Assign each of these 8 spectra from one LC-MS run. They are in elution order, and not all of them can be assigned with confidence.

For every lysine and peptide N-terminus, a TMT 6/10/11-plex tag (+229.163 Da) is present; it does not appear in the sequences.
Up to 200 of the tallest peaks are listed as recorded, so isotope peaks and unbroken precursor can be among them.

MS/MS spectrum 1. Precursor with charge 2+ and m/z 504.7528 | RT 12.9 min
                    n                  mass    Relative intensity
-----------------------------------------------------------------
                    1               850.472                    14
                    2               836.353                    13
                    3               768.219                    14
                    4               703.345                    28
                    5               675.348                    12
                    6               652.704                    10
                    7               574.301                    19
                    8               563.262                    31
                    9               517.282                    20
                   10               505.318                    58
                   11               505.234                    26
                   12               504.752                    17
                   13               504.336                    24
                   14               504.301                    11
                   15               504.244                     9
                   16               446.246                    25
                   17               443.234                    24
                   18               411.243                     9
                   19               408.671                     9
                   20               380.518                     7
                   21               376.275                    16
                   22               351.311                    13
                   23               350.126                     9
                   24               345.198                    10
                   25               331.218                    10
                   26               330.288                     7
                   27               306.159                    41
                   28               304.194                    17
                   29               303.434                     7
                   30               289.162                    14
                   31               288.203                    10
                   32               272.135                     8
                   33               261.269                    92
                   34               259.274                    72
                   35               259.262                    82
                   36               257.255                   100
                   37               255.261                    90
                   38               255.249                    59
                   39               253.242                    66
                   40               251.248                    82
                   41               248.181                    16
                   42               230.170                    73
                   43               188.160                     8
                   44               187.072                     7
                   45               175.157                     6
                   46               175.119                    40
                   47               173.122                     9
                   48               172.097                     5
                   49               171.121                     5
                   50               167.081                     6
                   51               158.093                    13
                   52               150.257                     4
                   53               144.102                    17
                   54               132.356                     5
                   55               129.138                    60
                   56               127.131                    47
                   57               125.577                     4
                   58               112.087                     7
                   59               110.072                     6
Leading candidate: TDAGEMR [85%]
PTMs: only the fixed ones; Calculated monoisotopic mass: 1007.4909 Da; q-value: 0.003; Neutral mass: 1007.491 Da
Ions assigned: y(1) = 175.119 | y(2) = 306.159 | y(5) = 563.262 | b(1) = 331.218 | b(2) = 446.246 | b(3) = 517.282 | b(4) = 574.301 | b(5) = 703.345 | y(1)-NH3 = 158.093 | a(5) = 675.348 | parent²⁺ = 504.752 | imm. R-NH3 = 112.087 | cleaved tag = 230.170 | reporter ion = 127.131 | reporter ion = 129.138

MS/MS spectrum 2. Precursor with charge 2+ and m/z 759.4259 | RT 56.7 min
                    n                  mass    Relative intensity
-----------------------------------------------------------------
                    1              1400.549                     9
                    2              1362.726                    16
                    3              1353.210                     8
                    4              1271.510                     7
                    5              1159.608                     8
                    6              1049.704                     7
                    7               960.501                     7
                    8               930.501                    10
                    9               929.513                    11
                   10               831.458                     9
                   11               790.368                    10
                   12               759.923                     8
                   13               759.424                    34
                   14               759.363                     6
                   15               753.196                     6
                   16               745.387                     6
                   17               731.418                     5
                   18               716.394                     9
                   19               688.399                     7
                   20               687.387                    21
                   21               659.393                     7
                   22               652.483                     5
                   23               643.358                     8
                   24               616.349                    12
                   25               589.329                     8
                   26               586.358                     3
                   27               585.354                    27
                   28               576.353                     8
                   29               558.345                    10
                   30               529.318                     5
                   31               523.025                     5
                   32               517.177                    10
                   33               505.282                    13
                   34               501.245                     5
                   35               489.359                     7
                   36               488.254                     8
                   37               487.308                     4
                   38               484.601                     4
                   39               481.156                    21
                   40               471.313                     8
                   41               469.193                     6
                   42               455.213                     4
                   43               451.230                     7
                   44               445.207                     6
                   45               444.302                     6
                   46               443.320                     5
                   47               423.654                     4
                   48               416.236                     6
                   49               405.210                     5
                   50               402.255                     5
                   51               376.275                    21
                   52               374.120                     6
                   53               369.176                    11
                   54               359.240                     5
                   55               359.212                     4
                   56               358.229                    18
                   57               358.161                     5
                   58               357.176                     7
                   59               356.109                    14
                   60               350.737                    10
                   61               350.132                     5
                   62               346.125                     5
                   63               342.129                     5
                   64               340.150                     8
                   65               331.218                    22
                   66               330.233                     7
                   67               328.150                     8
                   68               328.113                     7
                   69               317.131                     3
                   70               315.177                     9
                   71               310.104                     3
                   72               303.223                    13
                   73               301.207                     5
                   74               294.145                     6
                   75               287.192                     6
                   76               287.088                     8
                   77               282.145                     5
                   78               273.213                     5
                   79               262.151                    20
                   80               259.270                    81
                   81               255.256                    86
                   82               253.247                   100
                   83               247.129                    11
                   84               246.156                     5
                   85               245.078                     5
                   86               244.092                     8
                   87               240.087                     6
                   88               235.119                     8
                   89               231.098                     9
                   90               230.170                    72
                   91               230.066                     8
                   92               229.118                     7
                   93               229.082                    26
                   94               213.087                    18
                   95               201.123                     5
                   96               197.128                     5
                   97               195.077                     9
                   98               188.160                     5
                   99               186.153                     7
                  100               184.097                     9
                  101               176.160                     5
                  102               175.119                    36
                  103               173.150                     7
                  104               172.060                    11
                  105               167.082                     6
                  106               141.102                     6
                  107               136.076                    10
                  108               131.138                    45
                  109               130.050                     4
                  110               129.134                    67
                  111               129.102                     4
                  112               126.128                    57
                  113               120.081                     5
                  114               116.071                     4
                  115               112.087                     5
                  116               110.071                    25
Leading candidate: TINEIETELAR [85%]
PTMs: only the fixed ones; Calculated monoisotopic mass: 1516.8300 Da; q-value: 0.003; Neutral mass: 1516.837 Da
Ions assigned: y(1) = 175.119 | y(2) = 246.156 | y(3) = 359.240 | y(5) = 589.329 | y(7) = 831.458 | y(7)²⁺ = 416.236 | y(8) = 960.501 | b(1) = 331.218 | b(2) = 444.302 | b(3) = 558.345 | b(4) = 687.387 | b(6) = 929.513 | b(8) = 1159.608 | a(1) = 303.223 | a(4) = 659.393 | parent²⁺ = 759.424 | imm. R-NH3 = 112.087 | cleaved tag = 230.170 | reporter ion = 126.128 | reporter ion = 129.134 | reporter ion = 131.138 | parent²⁺+i = 759.923

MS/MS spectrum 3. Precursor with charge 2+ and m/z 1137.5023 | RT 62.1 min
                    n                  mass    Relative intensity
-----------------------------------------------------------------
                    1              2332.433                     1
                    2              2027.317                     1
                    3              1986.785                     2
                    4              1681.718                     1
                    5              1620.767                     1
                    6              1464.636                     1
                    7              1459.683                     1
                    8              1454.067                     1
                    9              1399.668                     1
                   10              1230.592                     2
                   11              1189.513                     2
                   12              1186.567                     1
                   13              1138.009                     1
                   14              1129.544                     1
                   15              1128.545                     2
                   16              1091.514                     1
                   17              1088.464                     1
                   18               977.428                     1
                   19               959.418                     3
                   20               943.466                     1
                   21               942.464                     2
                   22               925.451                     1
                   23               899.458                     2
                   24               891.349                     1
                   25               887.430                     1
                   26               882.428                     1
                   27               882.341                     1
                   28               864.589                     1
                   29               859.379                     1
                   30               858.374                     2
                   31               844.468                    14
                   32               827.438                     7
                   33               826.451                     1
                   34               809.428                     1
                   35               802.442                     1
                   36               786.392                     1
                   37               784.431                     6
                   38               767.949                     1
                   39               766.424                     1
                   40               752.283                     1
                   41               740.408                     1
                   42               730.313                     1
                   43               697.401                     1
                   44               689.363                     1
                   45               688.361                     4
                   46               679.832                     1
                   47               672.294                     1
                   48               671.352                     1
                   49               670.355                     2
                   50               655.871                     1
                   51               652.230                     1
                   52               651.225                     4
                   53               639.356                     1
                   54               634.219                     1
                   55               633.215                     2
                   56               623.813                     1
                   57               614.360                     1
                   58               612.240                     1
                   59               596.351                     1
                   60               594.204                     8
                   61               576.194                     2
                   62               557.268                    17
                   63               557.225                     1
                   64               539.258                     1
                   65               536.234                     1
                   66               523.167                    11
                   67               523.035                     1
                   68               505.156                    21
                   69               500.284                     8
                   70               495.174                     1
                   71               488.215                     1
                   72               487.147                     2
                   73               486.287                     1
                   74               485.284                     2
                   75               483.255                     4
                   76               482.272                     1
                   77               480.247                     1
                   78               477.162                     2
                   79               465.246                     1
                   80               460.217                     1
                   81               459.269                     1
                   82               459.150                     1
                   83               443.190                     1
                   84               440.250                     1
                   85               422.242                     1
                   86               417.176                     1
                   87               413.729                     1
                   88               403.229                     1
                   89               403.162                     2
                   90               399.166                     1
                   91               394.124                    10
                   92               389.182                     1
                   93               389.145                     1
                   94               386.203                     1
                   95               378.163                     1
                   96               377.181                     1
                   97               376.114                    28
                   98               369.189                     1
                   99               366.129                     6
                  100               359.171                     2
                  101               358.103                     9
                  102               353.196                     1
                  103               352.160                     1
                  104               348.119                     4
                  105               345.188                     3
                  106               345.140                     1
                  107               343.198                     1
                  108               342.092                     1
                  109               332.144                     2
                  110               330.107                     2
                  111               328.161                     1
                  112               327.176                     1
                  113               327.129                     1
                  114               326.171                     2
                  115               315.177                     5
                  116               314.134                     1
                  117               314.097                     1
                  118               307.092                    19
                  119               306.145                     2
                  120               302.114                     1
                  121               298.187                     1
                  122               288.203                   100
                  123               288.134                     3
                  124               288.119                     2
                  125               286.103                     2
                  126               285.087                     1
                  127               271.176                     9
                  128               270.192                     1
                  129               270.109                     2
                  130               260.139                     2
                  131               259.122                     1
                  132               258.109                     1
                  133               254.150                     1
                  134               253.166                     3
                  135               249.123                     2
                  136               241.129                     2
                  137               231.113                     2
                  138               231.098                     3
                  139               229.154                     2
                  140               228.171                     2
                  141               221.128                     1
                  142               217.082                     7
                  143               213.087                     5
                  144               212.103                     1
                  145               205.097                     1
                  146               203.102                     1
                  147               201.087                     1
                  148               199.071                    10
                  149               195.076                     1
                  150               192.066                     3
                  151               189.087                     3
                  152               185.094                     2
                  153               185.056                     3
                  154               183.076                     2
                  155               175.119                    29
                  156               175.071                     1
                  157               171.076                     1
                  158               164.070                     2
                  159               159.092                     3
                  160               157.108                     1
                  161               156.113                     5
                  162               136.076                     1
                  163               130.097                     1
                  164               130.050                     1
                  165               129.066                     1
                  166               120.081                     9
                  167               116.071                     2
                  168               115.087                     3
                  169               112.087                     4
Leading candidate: unidentified
Neutral mass: 2272.990 Da

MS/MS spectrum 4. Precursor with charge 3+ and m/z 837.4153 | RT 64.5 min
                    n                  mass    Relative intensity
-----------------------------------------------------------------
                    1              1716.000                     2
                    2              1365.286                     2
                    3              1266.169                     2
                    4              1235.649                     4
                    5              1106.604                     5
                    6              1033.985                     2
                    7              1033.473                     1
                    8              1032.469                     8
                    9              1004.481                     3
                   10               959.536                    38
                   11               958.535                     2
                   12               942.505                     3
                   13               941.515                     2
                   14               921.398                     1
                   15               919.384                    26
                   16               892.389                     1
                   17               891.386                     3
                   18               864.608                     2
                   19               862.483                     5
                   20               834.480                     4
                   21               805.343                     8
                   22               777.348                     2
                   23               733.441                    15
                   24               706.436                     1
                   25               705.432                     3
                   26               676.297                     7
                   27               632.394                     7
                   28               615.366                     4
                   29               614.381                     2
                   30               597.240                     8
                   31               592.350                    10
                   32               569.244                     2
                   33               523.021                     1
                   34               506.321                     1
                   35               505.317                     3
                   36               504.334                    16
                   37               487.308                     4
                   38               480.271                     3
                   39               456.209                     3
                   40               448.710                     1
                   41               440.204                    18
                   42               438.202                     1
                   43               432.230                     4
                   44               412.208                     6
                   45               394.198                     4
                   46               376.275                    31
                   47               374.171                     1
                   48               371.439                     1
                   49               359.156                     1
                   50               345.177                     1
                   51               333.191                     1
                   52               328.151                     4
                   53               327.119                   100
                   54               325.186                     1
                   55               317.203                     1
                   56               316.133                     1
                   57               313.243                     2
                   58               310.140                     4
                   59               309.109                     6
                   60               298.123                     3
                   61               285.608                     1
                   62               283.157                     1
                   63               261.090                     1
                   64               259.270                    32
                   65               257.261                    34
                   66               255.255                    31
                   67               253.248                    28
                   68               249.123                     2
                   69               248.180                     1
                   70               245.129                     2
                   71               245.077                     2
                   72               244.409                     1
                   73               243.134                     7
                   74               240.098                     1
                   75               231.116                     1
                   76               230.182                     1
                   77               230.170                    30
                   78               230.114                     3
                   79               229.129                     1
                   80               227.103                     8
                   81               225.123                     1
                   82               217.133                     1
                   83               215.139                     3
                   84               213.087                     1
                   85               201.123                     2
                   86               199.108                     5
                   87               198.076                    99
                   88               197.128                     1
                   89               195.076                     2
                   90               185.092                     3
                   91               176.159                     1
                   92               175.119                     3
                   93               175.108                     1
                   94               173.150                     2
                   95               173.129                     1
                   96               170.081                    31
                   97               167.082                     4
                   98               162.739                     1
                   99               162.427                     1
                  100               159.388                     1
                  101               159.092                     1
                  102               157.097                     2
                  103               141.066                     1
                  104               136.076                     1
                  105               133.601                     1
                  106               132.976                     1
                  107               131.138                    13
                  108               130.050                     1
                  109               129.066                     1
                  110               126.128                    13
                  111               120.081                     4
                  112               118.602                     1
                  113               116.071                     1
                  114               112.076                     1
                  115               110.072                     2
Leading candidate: SDEDENLPSMESLEISEK [90%]
PTMs: only the fixed ones; Calculated monoisotopic mass: 2509.2147 Da; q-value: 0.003; Neutral mass: 2509.224 Da
Ions assigned: y(1) = 376.275 | y(2) = 505.317 | y(3) = 592.350 | y(4) = 705.432 | y(5) = 834.480 | b(1) = 317.203 | b(2) = 432.230 | b(4) = 676.297 | b(5) = 805.343 | b(6) = 919.384 | b(7) = 1032.469 | y(2)-H2O = 487.308 | a(5) = 777.348 | a(6) = 891.386 | cleaved tag = 230.170 | reporter ion = 126.128 | reporter ion = 131.138 | y(2)+i = 506.321 | y(4)+i = 706.436 | a(6)+i = 892.389 | b(7)+i = 1033.473

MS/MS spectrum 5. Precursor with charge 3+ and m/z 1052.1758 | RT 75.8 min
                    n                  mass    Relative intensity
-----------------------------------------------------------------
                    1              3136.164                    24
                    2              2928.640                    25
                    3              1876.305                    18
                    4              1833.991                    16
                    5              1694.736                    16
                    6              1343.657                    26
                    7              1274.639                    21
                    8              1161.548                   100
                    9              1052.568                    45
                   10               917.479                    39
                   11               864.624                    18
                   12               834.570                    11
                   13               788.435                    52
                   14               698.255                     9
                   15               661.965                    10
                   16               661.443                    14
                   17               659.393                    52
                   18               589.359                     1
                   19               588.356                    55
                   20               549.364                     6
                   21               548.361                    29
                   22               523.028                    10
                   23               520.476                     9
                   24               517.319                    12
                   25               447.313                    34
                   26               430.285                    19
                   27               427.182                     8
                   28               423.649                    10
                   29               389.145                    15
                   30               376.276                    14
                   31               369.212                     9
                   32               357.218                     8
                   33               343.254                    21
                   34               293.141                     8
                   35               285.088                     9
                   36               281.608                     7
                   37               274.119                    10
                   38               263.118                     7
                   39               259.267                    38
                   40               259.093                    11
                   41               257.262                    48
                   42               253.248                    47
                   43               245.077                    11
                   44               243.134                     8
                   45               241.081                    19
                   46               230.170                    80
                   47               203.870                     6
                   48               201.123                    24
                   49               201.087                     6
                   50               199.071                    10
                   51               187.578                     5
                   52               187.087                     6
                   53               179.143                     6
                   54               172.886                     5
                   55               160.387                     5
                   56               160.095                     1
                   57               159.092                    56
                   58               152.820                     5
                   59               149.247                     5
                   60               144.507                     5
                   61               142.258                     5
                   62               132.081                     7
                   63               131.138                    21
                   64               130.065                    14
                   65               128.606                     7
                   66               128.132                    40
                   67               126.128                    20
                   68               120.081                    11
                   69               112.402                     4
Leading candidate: LSSAAEEEDLSWDIEDDDDELTKA [90%]
PTMs: only the fixed ones; Calculated monoisotopic mass: 3153.4767 Da; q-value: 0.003; Neutral mass: 3153.506 Da
Ions assigned: y(2) = 447.313 | y(3) = 548.361 | y(4) = 661.443 | b(1) = 343.254 | b(2) = 430.285 | b(3) = 517.319 | b(4) = 588.356 | b(5) = 659.393 | b(6) = 788.435 | b(7) = 917.479 | b(9) = 1161.548 | b(10) = 1274.639 | b(11)-H2O = 1343.657 | int AE = 201.087 | int LS = 201.123 | int EE-H2O = 241.081 | int IE = 243.134 | int ED = 245.077 | int EE = 259.093 | int SW = 274.119 | int SWD = 389.145 | imm. W = 159.092 | cleaved tag = 230.170 | reporter ion = 126.128 | reporter ion = 128.132 | reporter ion = 131.138 | imm. W+i = 160.095 | y(3)+i = 549.364 | b(4)+i = 589.359

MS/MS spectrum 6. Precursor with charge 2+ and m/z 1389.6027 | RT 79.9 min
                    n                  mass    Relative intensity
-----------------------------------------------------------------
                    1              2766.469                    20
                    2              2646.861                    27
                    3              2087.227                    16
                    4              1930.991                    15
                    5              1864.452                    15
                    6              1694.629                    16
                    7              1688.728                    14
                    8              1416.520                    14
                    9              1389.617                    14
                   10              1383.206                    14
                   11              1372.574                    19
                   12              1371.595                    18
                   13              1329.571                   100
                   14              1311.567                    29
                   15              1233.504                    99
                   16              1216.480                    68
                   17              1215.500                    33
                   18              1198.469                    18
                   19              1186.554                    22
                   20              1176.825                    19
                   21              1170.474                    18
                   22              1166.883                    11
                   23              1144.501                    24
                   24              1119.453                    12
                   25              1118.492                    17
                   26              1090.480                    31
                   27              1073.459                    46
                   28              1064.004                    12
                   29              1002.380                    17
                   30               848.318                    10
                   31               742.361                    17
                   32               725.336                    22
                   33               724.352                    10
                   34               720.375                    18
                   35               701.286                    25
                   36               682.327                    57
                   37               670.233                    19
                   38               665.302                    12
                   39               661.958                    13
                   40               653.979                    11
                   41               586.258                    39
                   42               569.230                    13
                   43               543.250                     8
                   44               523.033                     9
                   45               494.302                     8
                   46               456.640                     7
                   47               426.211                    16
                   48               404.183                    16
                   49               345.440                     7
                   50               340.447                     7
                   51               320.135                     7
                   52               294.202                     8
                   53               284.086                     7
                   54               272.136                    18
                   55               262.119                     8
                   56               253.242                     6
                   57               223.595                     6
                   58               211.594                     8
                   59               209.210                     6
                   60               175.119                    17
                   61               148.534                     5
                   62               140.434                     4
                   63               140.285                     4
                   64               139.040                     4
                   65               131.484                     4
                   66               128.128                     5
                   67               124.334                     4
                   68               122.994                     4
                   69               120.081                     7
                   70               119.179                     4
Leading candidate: unassigned
Neutral mass: 2777.191 Da

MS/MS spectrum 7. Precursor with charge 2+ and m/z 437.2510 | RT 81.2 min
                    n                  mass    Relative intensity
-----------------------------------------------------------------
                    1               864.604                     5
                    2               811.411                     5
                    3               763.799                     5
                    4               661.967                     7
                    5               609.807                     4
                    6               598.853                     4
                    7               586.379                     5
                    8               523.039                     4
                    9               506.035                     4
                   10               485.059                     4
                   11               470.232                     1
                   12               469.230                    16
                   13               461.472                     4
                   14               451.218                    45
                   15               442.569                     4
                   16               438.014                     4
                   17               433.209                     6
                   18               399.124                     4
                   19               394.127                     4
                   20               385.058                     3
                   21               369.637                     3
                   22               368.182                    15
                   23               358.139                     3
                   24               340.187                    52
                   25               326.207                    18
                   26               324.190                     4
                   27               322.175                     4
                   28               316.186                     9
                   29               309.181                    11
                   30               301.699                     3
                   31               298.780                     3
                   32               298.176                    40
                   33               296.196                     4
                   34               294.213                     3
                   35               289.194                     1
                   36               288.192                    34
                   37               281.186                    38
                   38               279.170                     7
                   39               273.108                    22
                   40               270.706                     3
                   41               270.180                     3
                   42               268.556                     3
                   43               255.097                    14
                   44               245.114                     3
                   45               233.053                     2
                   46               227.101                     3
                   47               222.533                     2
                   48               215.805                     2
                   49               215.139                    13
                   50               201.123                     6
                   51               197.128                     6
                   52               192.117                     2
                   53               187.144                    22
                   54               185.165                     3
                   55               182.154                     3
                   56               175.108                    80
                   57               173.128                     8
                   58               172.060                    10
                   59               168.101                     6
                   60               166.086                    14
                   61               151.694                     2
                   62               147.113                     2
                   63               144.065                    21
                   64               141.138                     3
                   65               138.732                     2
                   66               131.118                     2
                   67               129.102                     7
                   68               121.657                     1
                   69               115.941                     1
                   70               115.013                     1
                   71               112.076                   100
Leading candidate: no reliable match
Neutral mass: 872.487 Da

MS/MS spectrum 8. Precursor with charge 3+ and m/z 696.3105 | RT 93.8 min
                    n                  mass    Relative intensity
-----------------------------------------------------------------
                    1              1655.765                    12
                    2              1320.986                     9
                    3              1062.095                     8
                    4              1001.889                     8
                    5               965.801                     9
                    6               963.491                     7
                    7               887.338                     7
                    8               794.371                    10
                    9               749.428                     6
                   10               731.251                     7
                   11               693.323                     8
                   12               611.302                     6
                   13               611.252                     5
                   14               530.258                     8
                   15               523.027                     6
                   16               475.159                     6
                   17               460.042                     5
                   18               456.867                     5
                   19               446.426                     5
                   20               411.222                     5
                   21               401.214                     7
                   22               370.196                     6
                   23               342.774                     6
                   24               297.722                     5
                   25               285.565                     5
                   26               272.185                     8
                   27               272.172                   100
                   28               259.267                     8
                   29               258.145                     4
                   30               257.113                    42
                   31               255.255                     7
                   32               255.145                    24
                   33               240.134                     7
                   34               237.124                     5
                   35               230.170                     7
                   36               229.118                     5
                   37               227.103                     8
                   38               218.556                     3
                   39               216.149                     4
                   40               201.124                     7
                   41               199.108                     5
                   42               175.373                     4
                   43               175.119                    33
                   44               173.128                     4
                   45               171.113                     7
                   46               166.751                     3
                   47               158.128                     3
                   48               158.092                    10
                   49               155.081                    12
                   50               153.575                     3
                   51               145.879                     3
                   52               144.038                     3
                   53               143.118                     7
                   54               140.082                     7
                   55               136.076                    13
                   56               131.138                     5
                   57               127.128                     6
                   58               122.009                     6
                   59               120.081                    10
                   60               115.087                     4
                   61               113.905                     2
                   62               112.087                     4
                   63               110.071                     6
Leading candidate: unidentified
Neutral mass: 2085.910 Da

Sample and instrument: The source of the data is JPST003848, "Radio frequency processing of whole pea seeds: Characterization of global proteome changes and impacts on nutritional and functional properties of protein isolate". Taxon: Lathyrus oleraceus subsp. oleraceus. Experimental condition: material: seed protein isolate. Protease: trypsin. Mass spectrometer used: Q Exactive.